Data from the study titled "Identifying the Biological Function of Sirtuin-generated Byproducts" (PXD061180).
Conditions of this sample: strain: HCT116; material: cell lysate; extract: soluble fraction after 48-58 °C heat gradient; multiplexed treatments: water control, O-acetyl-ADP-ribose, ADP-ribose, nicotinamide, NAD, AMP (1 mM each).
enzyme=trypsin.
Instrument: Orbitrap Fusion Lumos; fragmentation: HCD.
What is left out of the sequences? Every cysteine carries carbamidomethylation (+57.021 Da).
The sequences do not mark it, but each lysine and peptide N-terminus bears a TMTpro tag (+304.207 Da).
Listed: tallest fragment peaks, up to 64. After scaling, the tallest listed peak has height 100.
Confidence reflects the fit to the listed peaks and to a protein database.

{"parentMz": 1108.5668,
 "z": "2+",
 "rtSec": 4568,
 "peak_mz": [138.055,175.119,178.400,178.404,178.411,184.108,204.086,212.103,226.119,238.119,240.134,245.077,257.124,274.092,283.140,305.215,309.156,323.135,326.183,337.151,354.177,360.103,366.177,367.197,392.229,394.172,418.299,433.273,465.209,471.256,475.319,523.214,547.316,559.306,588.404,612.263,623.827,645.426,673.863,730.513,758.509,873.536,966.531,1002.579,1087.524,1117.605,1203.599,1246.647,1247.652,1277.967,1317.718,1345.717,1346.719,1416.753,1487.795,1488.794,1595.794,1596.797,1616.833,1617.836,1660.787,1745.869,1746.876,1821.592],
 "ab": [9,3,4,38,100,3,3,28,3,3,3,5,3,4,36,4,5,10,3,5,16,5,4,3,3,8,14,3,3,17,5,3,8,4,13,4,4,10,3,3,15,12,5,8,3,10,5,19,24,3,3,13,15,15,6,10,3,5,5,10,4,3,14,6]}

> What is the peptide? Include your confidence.
#1 LGLGIDEDEVAAEEPNAAV (prob. 0.99)

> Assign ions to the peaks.
ion	m/z
internal NAA	257.124
internal PNA	283.140
intact tag	305.215
internal PNAA	354.177
internal DED	360.103
b1	418.299
y5	471.256
b2	475.319
b3	588.404
b4	645.426
a5	730.513
b5	758.509
b6	873.536
b7	1002.579
b8	1117.605
b9	1246.647
b9 iso1	1247.652
a10	1317.718
b10	1345.717
b10 iso1	1346.719
b11	1416.753
b12	1487.795
b12 iso1	1488.794
b13	1616.833
b14	1745.869

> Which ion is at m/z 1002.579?
The peak at m/z 1002.579 comes from b7, that is, the first 7 residues (LGLGIDE), charge 1+.

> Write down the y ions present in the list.
y5.